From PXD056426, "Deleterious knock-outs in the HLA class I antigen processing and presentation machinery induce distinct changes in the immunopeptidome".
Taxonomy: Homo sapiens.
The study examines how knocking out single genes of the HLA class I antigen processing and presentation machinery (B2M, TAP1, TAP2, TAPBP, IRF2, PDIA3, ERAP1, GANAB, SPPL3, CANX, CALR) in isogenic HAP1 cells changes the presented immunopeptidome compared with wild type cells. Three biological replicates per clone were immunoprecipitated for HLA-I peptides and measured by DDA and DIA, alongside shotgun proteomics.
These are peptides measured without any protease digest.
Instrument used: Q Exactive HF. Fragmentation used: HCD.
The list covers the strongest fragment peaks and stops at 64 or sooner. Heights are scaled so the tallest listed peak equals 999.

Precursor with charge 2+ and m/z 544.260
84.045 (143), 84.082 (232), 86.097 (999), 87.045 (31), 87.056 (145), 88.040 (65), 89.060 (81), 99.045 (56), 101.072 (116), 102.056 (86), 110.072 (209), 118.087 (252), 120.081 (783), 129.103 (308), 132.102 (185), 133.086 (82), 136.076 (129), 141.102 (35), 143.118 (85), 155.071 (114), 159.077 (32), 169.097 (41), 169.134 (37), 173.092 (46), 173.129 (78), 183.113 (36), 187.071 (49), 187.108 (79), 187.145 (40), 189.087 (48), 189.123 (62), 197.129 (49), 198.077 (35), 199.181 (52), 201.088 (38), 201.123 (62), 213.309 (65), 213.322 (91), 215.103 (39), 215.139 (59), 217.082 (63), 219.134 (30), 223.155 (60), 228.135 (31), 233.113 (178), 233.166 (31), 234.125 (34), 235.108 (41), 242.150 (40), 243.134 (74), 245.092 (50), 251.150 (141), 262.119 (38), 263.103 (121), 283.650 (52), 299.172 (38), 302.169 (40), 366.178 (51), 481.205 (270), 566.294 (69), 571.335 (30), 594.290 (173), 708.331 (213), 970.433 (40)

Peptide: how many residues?
It contains 9 residues.

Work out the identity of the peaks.
86.097 → imm L/I
87.056 → imm N
88.040 → imm D
110.072 → imm H
118.087 → y(1)+
120.081 → imm F
215.103 → y(2)-H2O+
223.155 → a(2)+
228.135 → int. IN
233.113 → y(2)+
234.125 → int. NF-CO
235.108 → int. FD-CO
251.150 → b(2)+
262.119 → int. NF
263.103 → int. FD
366.178 → b(3)+
481.205 → b(4)+
566.294 → a(5)+
594.290 → b(5)+
708.331 → b(6)+
970.433 → b(8)+

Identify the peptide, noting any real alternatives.
1) HLDDINFDV (99%)

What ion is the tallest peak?
m/z 86.097 corresponds to imm L/I, i.e. the immonium ion of leucine or isoleucine.